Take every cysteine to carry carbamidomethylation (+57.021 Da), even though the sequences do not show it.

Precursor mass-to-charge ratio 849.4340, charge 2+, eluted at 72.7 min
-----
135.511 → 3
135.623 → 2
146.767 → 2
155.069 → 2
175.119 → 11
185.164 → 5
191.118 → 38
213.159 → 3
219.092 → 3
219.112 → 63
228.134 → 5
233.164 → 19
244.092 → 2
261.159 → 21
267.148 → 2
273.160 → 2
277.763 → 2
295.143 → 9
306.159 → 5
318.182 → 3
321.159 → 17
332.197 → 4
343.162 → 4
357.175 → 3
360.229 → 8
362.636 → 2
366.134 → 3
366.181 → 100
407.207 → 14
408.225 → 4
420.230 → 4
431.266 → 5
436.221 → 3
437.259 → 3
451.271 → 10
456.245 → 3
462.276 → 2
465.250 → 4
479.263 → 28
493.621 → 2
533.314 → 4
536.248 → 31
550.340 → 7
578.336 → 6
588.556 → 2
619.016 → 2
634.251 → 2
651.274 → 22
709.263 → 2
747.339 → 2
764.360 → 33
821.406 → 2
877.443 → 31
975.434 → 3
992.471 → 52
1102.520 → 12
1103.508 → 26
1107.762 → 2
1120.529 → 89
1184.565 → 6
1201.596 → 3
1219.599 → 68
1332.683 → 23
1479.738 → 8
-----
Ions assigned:
175.119 → y1
306.159 → y2
407.207 → y3
536.248 → y4
651.274 → y5
764.360 → y6
877.443 → y7
992.471 → y8
1120.529 → y9
1219.599 → y10
1332.683 → y11
1479.738 → y12
219.112 → b2
366.181 → b3
479.263 → b4
578.336 → b5
634.251 → y5-NH3
747.339 → y6-NH3
1102.520 → y9-H2O
1103.508 → y9-NH3
1201.596 → y10-H2O
191.118 → a2
451.271 → a4
550.340 → a5
185.164 → internal LV-CO
213.159 → internal LV
228.134 → internal VQ
233.164 → internal FL-CO
244.092 → internal QD
261.159 → internal FL
267.148 → internal FF-CO
295.143 → internal FF
343.162 → internal VQD
357.175 → internal QDI
360.229 → internal FLV
408.225 → internal FFL
456.245 → internal LVQD
Call: AFFLVQDIIDETMR [99%]
Intensity explained: 89% | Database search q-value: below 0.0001 | Protein's organism: Mus musculus | Precursor neutral mass: 1696.853 Da

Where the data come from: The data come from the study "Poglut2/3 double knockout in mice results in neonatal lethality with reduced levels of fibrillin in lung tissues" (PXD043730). Derived from Mus musculus. Protease: trypsin. Spectra were recorded on Q Exactive using HCD fragmentation.